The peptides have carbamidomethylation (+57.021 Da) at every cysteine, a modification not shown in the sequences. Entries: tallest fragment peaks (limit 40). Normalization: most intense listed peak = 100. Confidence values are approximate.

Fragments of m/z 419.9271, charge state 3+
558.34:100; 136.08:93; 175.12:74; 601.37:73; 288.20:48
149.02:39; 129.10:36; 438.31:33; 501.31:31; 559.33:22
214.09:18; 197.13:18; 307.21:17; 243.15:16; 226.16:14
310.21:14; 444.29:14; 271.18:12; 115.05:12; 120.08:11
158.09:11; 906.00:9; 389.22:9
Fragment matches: y1 +R at 175.12, y2 +I at 288.20, y4 +GV at 444.29, y5 +G at 501.31, y6 +G at 558.34, b2 +KP at 226.16, b4 +VL at 438.31, b5 +Y at 601.37, y1-NH3 at 158.09, y2-NH3 at 271.18, b3-H2O at 307.21, int. GG at 115.05, int. PV at 197.13, int. PVL at 310.21, imm. Y at 136.08
First choice: KPVLYVGGGVIR (almost certain)
Modifications: none
Elemental formula: C59H100N16O14
Theoretical neutral mass: 1256.7605 Da
Precursor mass error: -0.8 ppm
Bond coverage: 8 of 11
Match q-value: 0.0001
Measured neutral mass: 1256.759 Da
Order not fixed by the main ion series: K1-P2, V3-L4, G9-V10

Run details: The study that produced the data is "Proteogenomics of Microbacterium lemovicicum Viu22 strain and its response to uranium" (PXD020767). Species sampled: Microbacterium sp. LEw-1055. Proteins were proteolysed with trypsin. Measurements were performed with Q Exactive HF as the instrument.